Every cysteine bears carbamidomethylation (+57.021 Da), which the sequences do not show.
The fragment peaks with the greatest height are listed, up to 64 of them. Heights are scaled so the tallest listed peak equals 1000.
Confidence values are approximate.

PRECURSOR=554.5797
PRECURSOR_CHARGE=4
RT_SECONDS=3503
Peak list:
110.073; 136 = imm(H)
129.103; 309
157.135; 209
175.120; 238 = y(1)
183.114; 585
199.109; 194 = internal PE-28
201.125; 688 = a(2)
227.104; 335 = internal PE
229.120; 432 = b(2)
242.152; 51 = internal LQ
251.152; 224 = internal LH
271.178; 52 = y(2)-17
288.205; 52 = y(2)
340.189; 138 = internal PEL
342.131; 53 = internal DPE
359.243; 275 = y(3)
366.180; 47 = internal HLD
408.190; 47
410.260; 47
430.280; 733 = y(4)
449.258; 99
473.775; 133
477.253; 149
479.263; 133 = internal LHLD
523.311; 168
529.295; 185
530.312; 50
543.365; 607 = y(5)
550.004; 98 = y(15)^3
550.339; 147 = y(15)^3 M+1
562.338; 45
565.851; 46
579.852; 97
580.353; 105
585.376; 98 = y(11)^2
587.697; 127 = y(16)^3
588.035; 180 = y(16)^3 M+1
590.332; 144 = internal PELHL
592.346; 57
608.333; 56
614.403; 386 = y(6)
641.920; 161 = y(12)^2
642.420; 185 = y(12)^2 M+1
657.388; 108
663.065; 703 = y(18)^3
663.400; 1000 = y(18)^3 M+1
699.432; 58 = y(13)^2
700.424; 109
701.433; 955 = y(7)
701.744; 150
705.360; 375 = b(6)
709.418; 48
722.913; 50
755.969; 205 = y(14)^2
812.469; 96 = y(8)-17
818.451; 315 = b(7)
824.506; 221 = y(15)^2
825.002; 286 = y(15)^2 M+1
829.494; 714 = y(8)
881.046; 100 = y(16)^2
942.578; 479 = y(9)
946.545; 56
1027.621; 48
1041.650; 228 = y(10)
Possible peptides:
#1 LDPELHLDIKVLQSALAAIR - 0.99
Share of listed intensity explained: 80%
From protein: Interleukin enhancer-binding factor 2 (ILF2, Q12905)
Location: 187-206
Observed mass: 2214.290 Da
Order not fixed by the main ion series: L1-D2, P3-E4

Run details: In terms of species, the sample is from Homo sapiens. The digesting enzyme was trypsin. The fragmentation method was HCD.